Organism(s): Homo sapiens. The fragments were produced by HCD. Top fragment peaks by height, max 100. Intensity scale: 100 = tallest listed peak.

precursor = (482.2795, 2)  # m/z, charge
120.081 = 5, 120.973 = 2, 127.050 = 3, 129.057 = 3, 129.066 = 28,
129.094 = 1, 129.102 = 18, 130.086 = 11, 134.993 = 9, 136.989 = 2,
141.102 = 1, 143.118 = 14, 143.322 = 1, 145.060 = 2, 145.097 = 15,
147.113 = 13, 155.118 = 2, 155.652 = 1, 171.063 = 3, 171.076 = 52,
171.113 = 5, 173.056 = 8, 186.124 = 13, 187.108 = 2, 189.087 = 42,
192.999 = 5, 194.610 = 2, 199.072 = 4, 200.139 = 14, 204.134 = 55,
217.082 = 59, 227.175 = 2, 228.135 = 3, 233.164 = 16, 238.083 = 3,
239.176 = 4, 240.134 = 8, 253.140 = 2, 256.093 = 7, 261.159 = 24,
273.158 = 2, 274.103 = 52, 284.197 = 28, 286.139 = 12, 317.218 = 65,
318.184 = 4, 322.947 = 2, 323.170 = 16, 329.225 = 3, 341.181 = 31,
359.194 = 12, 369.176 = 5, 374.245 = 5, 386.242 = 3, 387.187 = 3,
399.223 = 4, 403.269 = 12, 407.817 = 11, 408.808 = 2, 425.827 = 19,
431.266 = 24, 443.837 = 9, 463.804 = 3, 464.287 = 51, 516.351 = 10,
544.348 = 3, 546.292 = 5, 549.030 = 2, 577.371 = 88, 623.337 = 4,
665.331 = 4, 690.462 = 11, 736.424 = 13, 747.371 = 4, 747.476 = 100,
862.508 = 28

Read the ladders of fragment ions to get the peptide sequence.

For precursor m/z 482.2795 and charge 2+: neutral mass 962.544 Da.

y-ion ladder, read starting at the C-terminus, from H2O plus a proton (19.018):
y1 147.113: +128.095 = K
y2 204.134: +57.021 = G
y3 317.218: +113.084 = L/I
y4 464.287: +147.069 = F
y5 577.371: +113.084 = L/I
y6 690.462: +113.091 = L/I
y7 747.476: +57.014 = G
y8 862.508: +115.032 = D
Remainder from the last y ion to MH+: 101.04 = T

b ions: N-terminus first, starting mass one proton (1.007):
b2 217.082: +216.075 = possibly D + T, or E + S (order not shown)
b3 274.103: +57.021 = G
b4 387.187: +113.084 = L/I

Match: TDGILFLGK, calculated mass 962.544 Da. The ladders do not distinguish L from I.

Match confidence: high
Fragment assignments:
  747.476 y7
  577.371 y5
  317.218 y3
  217.082 b2
  204.134 y2
  274.103 b3
  464.287 y4
  189.087 a2
  284.197 int(GIL)
  862.508 y8
  261.159 int(LF)
  431.266 int(GILF)
  129.102 y1-H2O
  233.164 int(LF-CO)
  143.118 int(GI-CO)
  186.124 y2-H2O
  147.113 y1
  359.194 a4
  286.139 int(DGI)
  130.086 y1-NH3
  690.462 y6
  173.056 int(DG)
  256.093 b3-H2O
  120.081 Imm-F
  374.245 y7++
  369.176 b4-H2O
  171.113 int(GI)
  399.223 int(DGIL)
  199.072 b2-H2O
  318.184 int(FLG)
  387.187 b4
  145.060 int(DG-CO)
  187.108 y2-NH3
  227.175 int(IL)